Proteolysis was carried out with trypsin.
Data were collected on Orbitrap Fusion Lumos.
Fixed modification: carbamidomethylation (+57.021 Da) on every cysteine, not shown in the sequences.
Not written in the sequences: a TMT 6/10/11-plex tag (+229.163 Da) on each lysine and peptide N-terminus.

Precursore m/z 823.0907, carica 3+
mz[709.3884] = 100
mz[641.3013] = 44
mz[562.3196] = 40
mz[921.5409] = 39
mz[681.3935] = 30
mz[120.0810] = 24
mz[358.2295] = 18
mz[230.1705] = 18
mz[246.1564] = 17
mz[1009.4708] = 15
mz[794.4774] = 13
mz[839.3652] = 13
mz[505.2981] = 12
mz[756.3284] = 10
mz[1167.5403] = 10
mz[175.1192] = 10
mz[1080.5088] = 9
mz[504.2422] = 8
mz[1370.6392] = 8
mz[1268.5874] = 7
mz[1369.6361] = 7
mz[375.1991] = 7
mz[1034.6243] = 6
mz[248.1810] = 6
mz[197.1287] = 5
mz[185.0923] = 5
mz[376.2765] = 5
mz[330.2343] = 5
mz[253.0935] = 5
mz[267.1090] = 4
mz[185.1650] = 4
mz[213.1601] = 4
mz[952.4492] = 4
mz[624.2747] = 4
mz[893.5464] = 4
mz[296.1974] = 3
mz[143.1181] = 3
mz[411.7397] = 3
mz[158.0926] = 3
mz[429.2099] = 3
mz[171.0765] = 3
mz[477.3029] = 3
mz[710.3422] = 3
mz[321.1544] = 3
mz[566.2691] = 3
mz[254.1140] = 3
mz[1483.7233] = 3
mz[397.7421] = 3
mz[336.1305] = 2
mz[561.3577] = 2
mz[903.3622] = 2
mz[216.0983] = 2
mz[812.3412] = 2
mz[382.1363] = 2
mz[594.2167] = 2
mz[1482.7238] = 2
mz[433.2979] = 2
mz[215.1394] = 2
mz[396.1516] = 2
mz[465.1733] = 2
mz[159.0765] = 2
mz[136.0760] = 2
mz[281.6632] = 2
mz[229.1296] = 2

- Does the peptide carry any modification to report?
  Yes, it is modified: oxidation on M14.

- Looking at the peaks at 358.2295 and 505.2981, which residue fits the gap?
  The spacing comes out at 147.0686. That corresponds to phenylalanine (F), residue mass 147.0684.

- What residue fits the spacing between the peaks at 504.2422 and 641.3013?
  gap=137.0591; residue=histidine (H); residue mass=137.0589

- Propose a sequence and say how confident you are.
    QFGFIVLTTSAGIM[+15.9949]DHEEAR | firm, 99%

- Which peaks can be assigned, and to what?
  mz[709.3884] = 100 [b4+]
mz[641.3013] = 44 [y5+]
mz[562.3196] = 40 [b3+]
mz[921.5409] = 39 [b6+]
mz[681.3935] = 30 [a4+]
mz[120.0810] = 24 [imm F]
mz[358.2295] = 18 [b1+]
mz[230.1705] = 18 [intact tag]
mz[246.1564] = 17 [y2+]
mz[1009.4708] = 15 [y9-CH4SO+]
mz[794.4774] = 13 [none]
mz[839.3652] = 13 [y7-CH4SO+]
mz[505.2981] = 12 [b2+]
mz[756.3284] = 10 [y6+]
mz[1167.5403] = 10 [y11-CH4SO+]
mz[175.1192] = 10 [y1+]
mz[1080.5088] = 9 [y10-CH4SO+]
mz[504.2422] = 8 [y4+]
mz[1370.6392] = 8 [y13-CH4SO+ M+1]
mz[1268.5874] = 7 [y12-CH4SO+]
mz[1369.6361] = 7 [y13-CH4SO+]
mz[375.1991] = 7 [y3+]
mz[1034.6243] = 6 [b7+]
mz[248.1810] = 6 [none]
mz[197.1287] = 5 [LT-H2O internal]
mz[185.0923] = 5 [none]
mz[376.2765] = 5 [none]
mz[330.2343] = 5 [a1+]
mz[253.0935] = 5 [DH internal]
mz[267.1090] = 4 [HE internal]
mz[185.1650] = 4 [IV-CO internal]
mz[213.1601] = 4 [IV internal]
mz[952.4492] = 4 [y8-CH4SO+]
mz[624.2747] = 4 [y5-NH3+]
mz[893.5464] = 4 [a6+]
mz[296.1974] = 3 [none]
mz[143.1181] = 3 [none]
mz[411.7397] = 3 [none]
mz[158.0926] = 3 [y1-NH3+]
mz[429.2099] = 3 [none]
mz[171.0765] = 3 [none]
mz[477.3029] = 3 [a2+]
mz[710.3422] = 3 [none]
mz[321.1544] = 3 [y5++]
mz[566.2691] = 3 [none]
mz[254.1140] = 3 [none]
mz[1483.7233] = 3 [y14-CH4SO+ M+1]
mz[397.7421] = 3 [none]
mz[336.1305] = 2 [none]
mz[561.3577] = 2 [none]
mz[903.3622] = 2 [y7+]
mz[216.0983] = 2 [SAG internal]
mz[812.3412] = 2 [none]
mz[382.1363] = 2 [DHE internal]
mz[594.2167] = 2 [none]
mz[1482.7238] = 2 [y14-CH4SO+]
mz[433.2979] = 2 [none]
mz[215.1394] = 2 [LT internal]
mz[396.1516] = 2 [HEE internal]
mz[465.1733] = 2 [none]
mz[159.0765] = 2 [SA internal]
mz[136.0760] = 2 [none]
mz[281.6632] = 2 [none]
mz[229.1296] = 2 [y2-NH3+]

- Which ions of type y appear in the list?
  y1, y2, y3, y4, y5, y6 and y7.

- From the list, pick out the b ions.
  b1, b2, b3, b4, b6 and b7.